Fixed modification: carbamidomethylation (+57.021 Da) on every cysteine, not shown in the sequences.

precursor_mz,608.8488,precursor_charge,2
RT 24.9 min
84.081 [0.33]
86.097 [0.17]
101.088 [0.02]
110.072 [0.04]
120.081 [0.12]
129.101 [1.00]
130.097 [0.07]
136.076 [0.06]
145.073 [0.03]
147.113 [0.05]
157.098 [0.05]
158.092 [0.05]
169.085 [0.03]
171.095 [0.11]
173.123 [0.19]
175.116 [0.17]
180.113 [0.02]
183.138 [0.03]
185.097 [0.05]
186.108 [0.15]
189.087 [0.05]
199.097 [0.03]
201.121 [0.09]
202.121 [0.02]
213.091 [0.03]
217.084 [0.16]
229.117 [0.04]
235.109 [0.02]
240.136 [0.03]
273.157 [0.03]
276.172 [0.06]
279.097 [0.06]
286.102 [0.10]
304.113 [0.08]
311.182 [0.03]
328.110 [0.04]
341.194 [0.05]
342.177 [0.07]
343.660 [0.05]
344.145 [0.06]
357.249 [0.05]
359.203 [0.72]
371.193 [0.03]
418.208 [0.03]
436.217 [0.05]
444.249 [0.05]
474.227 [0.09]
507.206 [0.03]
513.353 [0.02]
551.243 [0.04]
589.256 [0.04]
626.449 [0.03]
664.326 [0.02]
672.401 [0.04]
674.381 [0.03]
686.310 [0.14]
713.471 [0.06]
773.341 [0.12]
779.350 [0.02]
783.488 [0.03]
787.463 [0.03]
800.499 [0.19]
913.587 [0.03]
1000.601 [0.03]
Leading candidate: TDSLSSLRPIK
Estimated confidence: very strong
Modified residues: none
Elemental formula: C52H93N15O18
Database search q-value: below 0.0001
Source protein: Beta-crystallin B2 (Crybb2, P62696)
Location: 91-101
Neutral mass: 1215.683 Da
Interpreted peaks: 84.081 [immonium K-NH3] | 86.097 [immonium L/I] | 129.101 [y(1)-H2O] | 147.113 [y(1)] | 189.087 [a(2)] | 217.084 [b(2)] | 286.102 [b(3)-H2O] | 304.113 [b(3)] | 357.249 [y(3)] | 513.353 [y(4)] | 713.471 [y(6)] | 800.499 [y(7)] | 913.587 [y(8)] | 1000.601 [y(9)]

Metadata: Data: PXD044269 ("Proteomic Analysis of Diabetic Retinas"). Derived from Mus musculus. Sample details: strain: C57BL/6J; material: retina; extract: global proteome (no glycan enrichment). Enzyme: trypsin. Recorded on LTQ Orbitrap Velos.